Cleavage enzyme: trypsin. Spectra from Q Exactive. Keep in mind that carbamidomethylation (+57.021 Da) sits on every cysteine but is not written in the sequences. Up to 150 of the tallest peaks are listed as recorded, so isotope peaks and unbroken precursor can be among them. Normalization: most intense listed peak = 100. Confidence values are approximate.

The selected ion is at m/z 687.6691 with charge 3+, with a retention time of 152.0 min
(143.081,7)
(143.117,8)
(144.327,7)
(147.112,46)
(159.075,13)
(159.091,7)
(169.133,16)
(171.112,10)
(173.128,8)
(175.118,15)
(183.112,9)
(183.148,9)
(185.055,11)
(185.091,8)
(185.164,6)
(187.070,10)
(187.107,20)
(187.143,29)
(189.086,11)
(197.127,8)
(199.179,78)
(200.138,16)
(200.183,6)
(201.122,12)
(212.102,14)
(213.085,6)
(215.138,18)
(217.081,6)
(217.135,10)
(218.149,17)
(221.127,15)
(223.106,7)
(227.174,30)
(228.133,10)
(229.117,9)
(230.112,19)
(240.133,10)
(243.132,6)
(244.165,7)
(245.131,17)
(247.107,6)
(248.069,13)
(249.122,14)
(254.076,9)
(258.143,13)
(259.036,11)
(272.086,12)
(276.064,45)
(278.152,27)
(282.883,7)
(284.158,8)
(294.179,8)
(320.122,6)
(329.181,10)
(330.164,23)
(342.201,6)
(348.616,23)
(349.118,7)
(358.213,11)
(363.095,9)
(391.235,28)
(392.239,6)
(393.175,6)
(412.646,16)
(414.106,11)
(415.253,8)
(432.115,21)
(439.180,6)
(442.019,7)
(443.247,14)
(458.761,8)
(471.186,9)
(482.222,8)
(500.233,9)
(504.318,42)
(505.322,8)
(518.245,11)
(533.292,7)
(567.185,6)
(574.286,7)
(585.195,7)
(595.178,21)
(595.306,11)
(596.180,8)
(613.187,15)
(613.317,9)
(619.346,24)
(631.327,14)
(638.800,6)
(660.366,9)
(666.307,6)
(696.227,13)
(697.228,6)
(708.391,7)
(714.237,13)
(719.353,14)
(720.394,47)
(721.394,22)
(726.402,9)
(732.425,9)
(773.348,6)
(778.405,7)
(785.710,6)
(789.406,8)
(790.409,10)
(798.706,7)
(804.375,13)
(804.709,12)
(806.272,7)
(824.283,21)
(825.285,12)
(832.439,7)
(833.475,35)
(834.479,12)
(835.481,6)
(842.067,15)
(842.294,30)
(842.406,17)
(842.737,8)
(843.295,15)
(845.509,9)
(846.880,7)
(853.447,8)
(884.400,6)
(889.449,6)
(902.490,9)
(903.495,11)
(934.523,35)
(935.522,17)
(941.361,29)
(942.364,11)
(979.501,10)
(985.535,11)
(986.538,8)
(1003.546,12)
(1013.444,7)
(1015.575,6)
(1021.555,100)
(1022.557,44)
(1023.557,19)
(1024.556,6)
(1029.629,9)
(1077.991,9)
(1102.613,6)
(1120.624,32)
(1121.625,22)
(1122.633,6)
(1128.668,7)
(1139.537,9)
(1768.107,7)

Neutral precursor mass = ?
2059.985 Da, obtained as 3 × (m/z − 1.00728).

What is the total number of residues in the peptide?
The peptide is 18 residues long.

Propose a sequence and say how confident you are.
DCSSYTQVVSTLTDILMK, probability 99%

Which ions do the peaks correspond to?
1021.555 y9 | 720.394 y6 | 147.112 y1 | 276.064 b2 | 1022.557 y9 isotope | 504.318 y4 | 934.523 y8 | 833.475 y7 | 1120.624 y10 | 842.294 b7 | 941.361 b8 | 187.143 internal TL-CO | 391.235 y3 | 278.152 y2 | 619.346 y5 | 330.164 internal LTD | 721.394 y6 isotope | 1121.625 y10 isotope | 824.283 b7-H2O | 595.178 b5-H2O | 432.115 b4-H2O | 187.107 internal VS | 230.112 internal TQ | 1023.557 y9 2nd isotope | 215.138 internal TL | 935.522 y8 isotope | 245.131 internal LM | 200.138 internal QV-CO | 613.187 b5 | 843.295 b7 isotope | 443.247 internal LTDI | 212.102 internal TQ-H2O | 248.069 a2 | 714.237 b6 | 696.227 b6-H2O | 201.122 internal DI-CO | 1003.546 y9-H2O | 825.285 b7-H2O isotope | 834.479 y7 isotope | 189.086 internal ST | 942.364 b8 isotope | 358.213 internal ILM | 217.135 internal LM-CO | 228.133 internal QV | 329.181 internal TQV | 363.095 b3 | 229.117 internal DI | 458.761 y8-H2O++ | 197.127 internal TL-H2O | 505.322 y4 isotope | 596.180 b5-H2O isotope | 585.195 a5 | 835.481 y7 2nd isotope | 393.175 internal YTQ | 392.239 y3 isotope | 1024.556 y9 3rd isotope | 1102.613 y10-H2O | 697.228 b6-H2O isotope | 217.081 internal TD | 439.180 internal SSYT | 1122.633 y10 2nd isotope | 342.201 internal DIL
Apparently also in the isolation window: IIIGSLKEEFGEGTHCFIGEESVAK, 4+, precursor 688.35. Ions: 218.149 y2 | 227.174 b2 | 533.292 y5 | 719.353 y7 | 832.439 y8 | 979.501 y9 | 1139.537 y10